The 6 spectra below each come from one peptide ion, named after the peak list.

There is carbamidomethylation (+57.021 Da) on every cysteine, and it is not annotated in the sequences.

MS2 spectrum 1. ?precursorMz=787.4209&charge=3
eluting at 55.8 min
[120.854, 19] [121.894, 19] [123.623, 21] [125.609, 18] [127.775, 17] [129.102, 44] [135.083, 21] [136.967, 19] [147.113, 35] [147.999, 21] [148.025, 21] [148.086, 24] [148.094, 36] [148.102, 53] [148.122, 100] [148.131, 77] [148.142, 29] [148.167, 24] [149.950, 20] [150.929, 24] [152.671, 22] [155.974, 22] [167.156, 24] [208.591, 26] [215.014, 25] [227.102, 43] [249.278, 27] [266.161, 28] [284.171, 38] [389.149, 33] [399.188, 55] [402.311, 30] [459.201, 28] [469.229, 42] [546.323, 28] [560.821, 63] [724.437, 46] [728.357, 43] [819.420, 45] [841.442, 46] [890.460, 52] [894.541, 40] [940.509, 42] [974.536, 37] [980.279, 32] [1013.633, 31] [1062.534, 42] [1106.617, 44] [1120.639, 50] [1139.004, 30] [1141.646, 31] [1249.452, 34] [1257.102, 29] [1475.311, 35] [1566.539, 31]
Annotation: y1-H2O = 129.102; y1 = 147.113; y2-H2O = 266.161; y2 = 284.171; y10²⁺ = 560.821; y6 = 724.437; b6 = 728.357; b7 = 841.442; y8 = 894.541; b8 = 940.509; y10 = 1120.639
Top hit: NKVEEQLVGENPEGLVDLIHK, probability 0.90
Modifications: none
Matched intensity: 25%
Stretches of unproven order: N1-Q6, G9-N11, P12-E13, G14-L15, V16-I19

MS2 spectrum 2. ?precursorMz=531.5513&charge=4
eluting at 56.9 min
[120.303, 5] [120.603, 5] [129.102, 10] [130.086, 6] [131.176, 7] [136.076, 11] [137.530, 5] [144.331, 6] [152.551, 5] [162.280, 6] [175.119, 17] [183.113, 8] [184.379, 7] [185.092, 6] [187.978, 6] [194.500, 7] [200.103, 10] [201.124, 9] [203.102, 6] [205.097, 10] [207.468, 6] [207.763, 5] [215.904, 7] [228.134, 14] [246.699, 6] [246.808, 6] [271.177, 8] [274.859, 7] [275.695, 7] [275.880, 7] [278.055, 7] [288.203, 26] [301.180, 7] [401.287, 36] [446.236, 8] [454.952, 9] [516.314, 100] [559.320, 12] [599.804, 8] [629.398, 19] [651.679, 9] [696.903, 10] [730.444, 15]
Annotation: Y immonium = 136.076; y1 = 175.119; internal-VT-H2O = 183.113; internal-TT-H2O = 185.092; internal-VT = 201.124; internal-TT = 203.102; internal-FG = 205.097; b3 = 228.134; y2-NH3 = 271.177; y2 = 288.203; y3 = 401.287; y4 = 516.314; y10-NH3²⁺ = 559.320; y5 = 629.398; y6 = 730.444
Top hit: AGVYDKNKLFGVTTLDIIR, probability 0.90
Modifications: none
Matched intensity: 61%
Stretches of unproven order: A1-V3, Y4-T13

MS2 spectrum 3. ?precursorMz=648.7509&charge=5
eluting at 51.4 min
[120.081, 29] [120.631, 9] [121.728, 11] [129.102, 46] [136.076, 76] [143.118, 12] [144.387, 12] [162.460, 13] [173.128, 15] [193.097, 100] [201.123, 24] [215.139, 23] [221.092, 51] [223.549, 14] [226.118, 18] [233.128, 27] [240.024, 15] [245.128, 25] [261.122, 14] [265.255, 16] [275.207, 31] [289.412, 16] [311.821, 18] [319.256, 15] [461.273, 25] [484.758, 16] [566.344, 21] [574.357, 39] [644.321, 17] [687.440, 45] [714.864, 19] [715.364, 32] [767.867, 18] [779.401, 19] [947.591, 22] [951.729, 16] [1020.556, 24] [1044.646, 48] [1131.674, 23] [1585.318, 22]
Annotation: F immonium = 120.081; y1-H2O = 129.102; Y immonium = 136.076; internal-LS-CO = 173.128; a2 = 193.097; internal-LS = 201.123; b2 = 221.092; internal-PY-CO = 233.128; internal-PF = 245.128; internal-PY = 261.122; y2 = 275.207; y4 = 461.273; y10²⁺ = 566.344; y5 = 574.357; y6 = 687.440; y8 = 947.591; y19-NH3²⁺ = 1020.556; y9 = 1044.646; y10 = 1131.674
Top hit: GYLSPYFINKPETGAVELESPFILLADKK, probability 0.90
Modifications: none
Matched intensity: 66%
Stretches of unproven order: G1-Y2, L3-E19, F22-I23, A26-D27

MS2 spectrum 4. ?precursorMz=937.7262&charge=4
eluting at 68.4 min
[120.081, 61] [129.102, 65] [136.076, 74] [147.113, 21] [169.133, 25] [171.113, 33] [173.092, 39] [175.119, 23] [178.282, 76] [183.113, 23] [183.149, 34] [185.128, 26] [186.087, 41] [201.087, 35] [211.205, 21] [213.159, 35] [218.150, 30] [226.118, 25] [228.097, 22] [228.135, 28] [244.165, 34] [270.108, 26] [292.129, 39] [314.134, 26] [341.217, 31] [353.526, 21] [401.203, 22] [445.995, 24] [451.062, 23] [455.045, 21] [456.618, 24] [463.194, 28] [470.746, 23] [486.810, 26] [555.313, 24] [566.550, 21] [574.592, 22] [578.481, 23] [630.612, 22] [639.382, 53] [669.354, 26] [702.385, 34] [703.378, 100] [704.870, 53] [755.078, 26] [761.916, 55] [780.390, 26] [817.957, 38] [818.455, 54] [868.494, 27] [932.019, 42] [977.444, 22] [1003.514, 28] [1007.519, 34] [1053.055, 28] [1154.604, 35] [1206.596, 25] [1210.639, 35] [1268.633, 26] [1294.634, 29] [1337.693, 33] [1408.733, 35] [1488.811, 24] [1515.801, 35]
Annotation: F immonium = 120.081; y1-H2O = 129.102; Y immonium = 136.076; y1 = 147.113; a2 = 171.113; internal-GAG = 186.087; y2 = 218.150; b3 = 314.134; internal-QVI = 341.217; internal-NGYQ = 463.194; b5 = 555.313; y7-CH4SO = 639.382; y15²⁺ = 669.354; b6 = 702.385; y7 = 703.378; y16²⁺ = 704.870; y18²⁺ = 817.957; y18²⁺ iso1 = 818.455; b9 = 1007.519; b12 = 1294.634; y15 = 1337.693; y16 = 1408.733
Top hit: TPDKLFSFAESAEENGYQVIIAGAGGAAHLPGM(ox)IAAK, probability 0.90
Modifications: oxidation on M33
Matched intensity: 43%
Stretches of unproven order: T1-D3, K4-L5, S7-A9, E10-A12, E13-V19, G23-L30, P31-A35

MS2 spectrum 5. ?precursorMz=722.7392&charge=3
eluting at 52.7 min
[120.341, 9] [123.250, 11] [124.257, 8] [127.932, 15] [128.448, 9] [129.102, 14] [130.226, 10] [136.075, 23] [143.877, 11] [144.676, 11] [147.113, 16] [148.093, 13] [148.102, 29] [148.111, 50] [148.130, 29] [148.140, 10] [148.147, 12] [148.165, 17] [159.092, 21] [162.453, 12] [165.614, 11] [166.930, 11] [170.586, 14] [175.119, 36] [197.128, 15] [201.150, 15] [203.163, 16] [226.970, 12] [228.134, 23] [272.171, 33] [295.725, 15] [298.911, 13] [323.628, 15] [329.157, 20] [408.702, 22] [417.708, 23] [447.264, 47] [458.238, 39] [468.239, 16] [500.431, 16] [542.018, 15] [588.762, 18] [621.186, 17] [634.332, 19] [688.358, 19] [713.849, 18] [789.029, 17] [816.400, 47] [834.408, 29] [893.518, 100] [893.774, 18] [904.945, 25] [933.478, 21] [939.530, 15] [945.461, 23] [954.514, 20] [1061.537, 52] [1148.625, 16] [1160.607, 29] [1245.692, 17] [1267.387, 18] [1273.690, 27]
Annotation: y1-H2O = 129.102; Y immonium = 136.075; y1 = 147.113; b3 = 329.157; b8-H2O²⁺ = 408.702; b8²⁺ = 417.708; y8²⁺ = 447.264; b9-H2O²⁺ = 458.238; internal-PHITNA = 634.332; b8-H2O = 816.400; b8 = 834.408; y8 = 893.518; b9 = 933.478; b10 = 1061.537; b11 = 1160.607; a12 = 1245.692; b12 = 1273.690
Top hit: RGDYLGATVQVIPHITNAIK, probability 0.90
Modifications: none
Matched intensity: 41%
Stretches of unproven order: R1-D3, Y4-T8, P13-I19

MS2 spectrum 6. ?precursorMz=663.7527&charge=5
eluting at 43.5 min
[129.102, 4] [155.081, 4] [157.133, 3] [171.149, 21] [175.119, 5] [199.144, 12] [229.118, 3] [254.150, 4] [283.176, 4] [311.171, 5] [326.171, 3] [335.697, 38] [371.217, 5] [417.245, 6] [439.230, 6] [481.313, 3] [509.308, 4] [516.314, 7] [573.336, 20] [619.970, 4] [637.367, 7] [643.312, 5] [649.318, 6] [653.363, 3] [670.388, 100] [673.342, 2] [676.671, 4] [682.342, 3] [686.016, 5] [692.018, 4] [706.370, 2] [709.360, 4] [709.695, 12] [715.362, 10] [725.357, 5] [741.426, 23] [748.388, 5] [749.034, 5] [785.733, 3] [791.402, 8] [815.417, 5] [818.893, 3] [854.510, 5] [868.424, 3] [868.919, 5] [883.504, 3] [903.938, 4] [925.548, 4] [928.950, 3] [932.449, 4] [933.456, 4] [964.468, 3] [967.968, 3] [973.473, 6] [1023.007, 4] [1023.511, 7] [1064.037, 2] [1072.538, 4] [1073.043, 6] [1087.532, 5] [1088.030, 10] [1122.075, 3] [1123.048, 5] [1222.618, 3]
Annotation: internal-GP = 155.081; a2 = 171.149; y1 = 175.119; b2 = 199.144; internal-ID = 229.118; internal-PGV = 254.150; internal-KGP = 283.176; internal-PID = 326.171; y6²⁺ = 335.697; y7²⁺ = 371.217; y3 = 417.245; b5-H2O = 509.308; y4 = 516.314; y5 = 573.336; b7-H2O = 637.367; y6-NH3 = 653.363; y6 = 670.388; y7 = 741.426; y8 = 854.510; y9 = 925.548; y18-NH3²⁺ = 933.456; b22-H2O²⁺ = 1072.538; b22-NH3²⁺ = 1073.043; b23-H2O²⁺ = 1122.075; b25-NH3²⁺ = 1222.618
Top hit: VVNTLGAPIDGKGPLDHDGFSAVEAIAPGVIER, probability 0.90
Modifications: none
Matched intensity: 62%
Stretches of unproven order: N3-E24, I31-E32

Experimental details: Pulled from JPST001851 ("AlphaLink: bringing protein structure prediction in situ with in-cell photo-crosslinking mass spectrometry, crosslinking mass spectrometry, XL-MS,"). Sample source (organism): Escherichia coli. The digest was prepared with trypsin. Tandem mass spectra were obtained on Orbitrap Fusion Lumos.